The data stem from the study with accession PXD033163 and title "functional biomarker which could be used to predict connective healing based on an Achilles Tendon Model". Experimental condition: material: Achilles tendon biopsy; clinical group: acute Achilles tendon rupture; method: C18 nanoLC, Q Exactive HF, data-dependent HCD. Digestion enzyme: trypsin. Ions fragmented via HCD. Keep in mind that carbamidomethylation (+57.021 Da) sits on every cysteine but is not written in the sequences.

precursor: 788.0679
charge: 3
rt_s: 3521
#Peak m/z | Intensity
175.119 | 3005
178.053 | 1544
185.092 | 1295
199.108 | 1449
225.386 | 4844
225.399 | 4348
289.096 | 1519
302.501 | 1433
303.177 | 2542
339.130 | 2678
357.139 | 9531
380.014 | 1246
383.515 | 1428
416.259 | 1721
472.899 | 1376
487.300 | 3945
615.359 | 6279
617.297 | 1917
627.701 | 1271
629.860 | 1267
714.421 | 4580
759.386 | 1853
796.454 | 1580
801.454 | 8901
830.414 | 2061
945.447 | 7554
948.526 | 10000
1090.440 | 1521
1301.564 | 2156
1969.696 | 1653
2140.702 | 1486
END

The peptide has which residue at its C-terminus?
The residue is arginine (R).

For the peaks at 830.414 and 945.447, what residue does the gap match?
Gap 115.033: aspartate (D), residue mass 115.027.

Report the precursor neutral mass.
2361.182 Da [(m/z − 1.00728) × 3].

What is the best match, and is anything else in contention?
KCQALSAADPGSDLFSVQALQR
Conf.: 99%
Other possibilities: none

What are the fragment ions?
y8 at 948.53 | DPGS internal at 357.14 | y7 at 801.45 | b9 at 945.45 | y5 at 615.36 | y6 at 714.42 | y4 at 487.30 | y1 at 175.12 | y2 at 303.18 | b13 at 1301.56 | b8 at 830.41 | b7 at 759.39 | y3 at 416.26 | CQ internal at 289.10

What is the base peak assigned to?
Identity of m/z 948.526: y8 - the last 8 residues (FSVQALQR), charge 1+.

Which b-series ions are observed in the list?
b7, b8, b9 and b13.